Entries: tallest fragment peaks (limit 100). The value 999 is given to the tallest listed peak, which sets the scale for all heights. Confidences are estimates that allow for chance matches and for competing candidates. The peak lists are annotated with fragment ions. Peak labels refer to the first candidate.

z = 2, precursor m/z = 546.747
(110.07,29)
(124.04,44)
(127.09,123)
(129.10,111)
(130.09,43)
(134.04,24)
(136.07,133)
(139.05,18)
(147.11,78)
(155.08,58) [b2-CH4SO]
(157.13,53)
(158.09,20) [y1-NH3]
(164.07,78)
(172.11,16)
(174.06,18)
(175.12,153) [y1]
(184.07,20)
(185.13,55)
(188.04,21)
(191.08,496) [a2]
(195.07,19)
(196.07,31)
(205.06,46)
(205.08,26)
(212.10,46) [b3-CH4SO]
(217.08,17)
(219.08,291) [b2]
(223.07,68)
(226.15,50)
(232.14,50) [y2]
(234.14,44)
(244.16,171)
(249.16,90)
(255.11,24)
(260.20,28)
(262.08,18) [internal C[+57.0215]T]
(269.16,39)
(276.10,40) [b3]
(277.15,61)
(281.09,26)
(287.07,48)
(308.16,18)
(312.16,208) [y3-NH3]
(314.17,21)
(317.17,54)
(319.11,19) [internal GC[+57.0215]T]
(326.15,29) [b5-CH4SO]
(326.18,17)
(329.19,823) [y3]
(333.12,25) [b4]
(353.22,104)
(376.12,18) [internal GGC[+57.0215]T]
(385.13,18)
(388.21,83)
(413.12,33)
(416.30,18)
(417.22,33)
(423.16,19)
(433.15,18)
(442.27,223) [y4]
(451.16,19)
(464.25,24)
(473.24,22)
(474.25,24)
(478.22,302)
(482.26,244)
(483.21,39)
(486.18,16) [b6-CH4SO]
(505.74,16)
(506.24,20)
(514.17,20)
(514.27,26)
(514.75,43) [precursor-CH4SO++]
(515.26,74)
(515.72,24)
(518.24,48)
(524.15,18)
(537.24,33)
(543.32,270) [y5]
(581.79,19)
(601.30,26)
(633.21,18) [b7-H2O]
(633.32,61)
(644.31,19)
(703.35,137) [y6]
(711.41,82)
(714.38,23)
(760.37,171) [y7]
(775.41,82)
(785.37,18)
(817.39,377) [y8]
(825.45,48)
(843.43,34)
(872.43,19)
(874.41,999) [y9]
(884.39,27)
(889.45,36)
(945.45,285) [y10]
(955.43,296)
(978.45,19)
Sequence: M[+15.9949]AGGGC[+57.0215]TLPGR
Reliability: confident, 99%
Not ruled out: none close
Molecular formula: C42H73N15O15S2 | Theoretical neutral mass: 1091.4852 Da | Intensity explained: 56% | Bonds covered: 10 of 10 | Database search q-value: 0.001 | Neutral mass: 1091.479 Da | Specificity: one end was not made by the enzyme

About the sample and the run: enzyme=trypsin. Fragment spectra were generated by HCD and measured on Orbitrap Fusion Lumos.